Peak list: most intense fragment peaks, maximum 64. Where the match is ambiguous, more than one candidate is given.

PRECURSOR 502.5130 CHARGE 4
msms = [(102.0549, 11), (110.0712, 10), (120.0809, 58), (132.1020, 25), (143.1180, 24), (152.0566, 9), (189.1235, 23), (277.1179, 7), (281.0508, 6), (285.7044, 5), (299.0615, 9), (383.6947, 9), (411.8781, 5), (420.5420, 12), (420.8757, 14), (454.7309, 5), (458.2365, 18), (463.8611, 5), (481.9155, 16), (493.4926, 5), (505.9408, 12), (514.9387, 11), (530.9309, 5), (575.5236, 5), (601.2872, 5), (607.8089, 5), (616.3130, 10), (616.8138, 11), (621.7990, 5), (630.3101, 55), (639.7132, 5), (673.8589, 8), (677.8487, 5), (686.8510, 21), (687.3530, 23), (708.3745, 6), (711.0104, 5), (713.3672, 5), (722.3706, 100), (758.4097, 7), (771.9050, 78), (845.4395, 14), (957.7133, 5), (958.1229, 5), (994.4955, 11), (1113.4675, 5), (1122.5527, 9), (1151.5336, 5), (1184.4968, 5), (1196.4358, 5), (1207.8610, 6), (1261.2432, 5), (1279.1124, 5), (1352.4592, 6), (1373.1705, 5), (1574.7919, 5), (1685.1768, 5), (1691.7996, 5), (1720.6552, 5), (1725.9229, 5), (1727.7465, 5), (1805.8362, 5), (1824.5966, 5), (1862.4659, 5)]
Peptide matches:
1. IRHEETLDQHLAVFEGL | 99%
PTMs: none
Molecular formula: C89H139N25O28
Calculated mass: 2006.0221 Da
Mass error: +0.4 ppm
Matched intensity: 68%
Backbone bonds with an ion: 10 of 16
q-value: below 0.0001
Protein match: diaminopimelate decarboxylase (CHLRE_01g050100v5, A8HNC0)
Position in protein: 457-473
Order not shown by the fragments: I1-T6, L7-D8
Interpreted peaks:
| m/z | ion |
|---|---|
| 722.37 | b12++ |
| 771.91 | b13++ |
| 120.08 | immonium F |
| 630.31 | b10++ |
| 132.10 | y1 |
| 189.12 | y2 |
| 687.35 | b11++ M+1 |
| 686.85 | b11++ |
| 458.24 | b11+++ |
| 481.92 | b12+++ |
| 845.44 | b14++ |
| 420.88 | b10+++ M+1 |
| 420.54 | b10+++ |
| 102.05 | immonium E |
| 994.50 | b8 |
| 514.94 | b13+++ |
| 110.07 | immonium H |
| 383.69 | b6++ |
| 1122.55 | b9 |
| 277.12 | int. FE |
| 621.80 | b10-NH3++ |
| 713.37 | b12-H2O++ |
| 677.85 | b11-H2O++ |

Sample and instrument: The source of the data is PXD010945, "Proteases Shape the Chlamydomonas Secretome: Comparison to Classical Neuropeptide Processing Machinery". Organism of origin: Chlamydomonas reinhardtii. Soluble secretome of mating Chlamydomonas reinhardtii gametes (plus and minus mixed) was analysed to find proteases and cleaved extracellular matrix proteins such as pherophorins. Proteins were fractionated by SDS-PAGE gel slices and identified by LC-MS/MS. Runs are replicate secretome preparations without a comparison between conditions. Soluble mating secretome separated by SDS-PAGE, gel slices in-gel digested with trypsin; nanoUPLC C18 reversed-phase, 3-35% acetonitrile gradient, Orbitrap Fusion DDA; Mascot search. The sample: material: soluble secretome of mating gametes; extract: SDS-PAGE gel slice, tryptic digest. The protein sample was treated with trypsin for digestion. Mass spectrometer used: Orbitrap Fusion.